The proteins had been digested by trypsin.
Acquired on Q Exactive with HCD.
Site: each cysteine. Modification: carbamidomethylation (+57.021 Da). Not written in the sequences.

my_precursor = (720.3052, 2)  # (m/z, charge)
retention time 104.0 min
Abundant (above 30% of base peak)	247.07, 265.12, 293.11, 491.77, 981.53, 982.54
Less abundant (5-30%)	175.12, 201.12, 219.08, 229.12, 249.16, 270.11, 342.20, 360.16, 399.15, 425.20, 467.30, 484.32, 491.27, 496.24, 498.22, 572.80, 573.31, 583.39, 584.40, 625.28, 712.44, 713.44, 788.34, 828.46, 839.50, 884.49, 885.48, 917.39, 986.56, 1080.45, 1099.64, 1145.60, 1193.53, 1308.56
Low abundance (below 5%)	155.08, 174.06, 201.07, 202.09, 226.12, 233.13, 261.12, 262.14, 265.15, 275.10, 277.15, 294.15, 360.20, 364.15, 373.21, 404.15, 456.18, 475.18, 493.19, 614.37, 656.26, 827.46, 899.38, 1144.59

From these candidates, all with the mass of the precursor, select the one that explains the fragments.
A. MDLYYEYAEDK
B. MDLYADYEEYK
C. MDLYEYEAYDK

Answer: C
Count of matched b and y ions: 8 for A, 6 for B and 11 for C.

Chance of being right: 99%
Peaks accounted for: 219.08 [a2], 247.07 [b2], 262.14 [y2], 360.16 [b3], 364.15 [internal-YEA], 425.20 [y3], 493.19 [internal-EYEA], 496.24 [y4], 625.28 [y5], 788.34 [y6], 899.38 [y7-18], 917.39 [y7], 1080.45 [y8], 1193.53 [y9], 1308.56 [y10]
Likely co-fragmented peptide: YEYPGDEVPVIR, 2+, precursor 718.86. Ions: 175.12 [y1], 293.11 [b2], 456.18 [b3], 484.32 [y4], 583.39 [y5], 712.44 [y6], 827.46 [y7], 884.49 [y8], 981.53 [y9]